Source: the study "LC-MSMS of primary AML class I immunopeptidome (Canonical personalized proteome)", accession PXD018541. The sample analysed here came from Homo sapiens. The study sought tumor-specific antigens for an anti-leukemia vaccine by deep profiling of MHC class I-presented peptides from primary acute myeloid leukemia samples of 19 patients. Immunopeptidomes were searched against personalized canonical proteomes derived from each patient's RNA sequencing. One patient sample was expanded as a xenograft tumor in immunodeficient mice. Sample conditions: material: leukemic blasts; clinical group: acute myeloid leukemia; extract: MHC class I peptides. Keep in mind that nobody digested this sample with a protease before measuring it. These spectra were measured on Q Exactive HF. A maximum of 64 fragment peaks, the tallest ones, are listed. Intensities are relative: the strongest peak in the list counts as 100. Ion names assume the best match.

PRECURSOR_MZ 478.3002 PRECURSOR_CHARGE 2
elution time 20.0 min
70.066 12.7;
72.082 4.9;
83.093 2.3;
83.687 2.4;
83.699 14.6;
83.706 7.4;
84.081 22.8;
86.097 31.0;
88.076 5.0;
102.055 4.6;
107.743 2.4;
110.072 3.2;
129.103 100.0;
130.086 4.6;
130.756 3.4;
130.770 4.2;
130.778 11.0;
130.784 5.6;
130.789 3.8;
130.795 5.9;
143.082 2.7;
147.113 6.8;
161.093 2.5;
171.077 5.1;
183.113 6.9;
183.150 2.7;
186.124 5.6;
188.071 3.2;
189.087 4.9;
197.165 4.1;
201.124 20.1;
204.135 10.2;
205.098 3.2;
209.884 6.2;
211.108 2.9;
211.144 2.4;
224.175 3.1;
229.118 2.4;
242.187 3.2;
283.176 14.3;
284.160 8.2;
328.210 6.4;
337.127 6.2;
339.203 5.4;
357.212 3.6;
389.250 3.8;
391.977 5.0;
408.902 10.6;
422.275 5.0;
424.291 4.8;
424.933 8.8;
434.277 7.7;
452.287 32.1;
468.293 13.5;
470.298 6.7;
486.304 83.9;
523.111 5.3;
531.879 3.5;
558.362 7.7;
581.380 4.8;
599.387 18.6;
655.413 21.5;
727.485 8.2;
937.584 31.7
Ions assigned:
  70.066 immonium P
  72.082 immonium V
  84.081 immonium K-17
  86.097 immonium L/I
  102.055 a1
  129.103 y1-18
  130.086 y1-17
  147.113 y1
  186.124 y2-18
  201.124 a2
  204.135 y2
  211.108 b2-18
  229.118 b2
  283.176 int PGK
  339.203 b3-18
  357.212 b3
  389.250 y4
  452.287 b4-18
  470.298 b4
  486.304 y5
  599.387 y6
  727.485 y7
Sequences that fit: {"EVKLPGKGK": 0.99}
Modified residues: none
Explained intensity: 60%
Cleavages seen: 6 of 8
From protein: Heterochromatin protein 1-binding protein 3 (HP1BP3, Q5SSJ5)
Position in protein: 534-542
Organism: Homo sapiens
Stretches of unproven order: E1-V2, G6-K7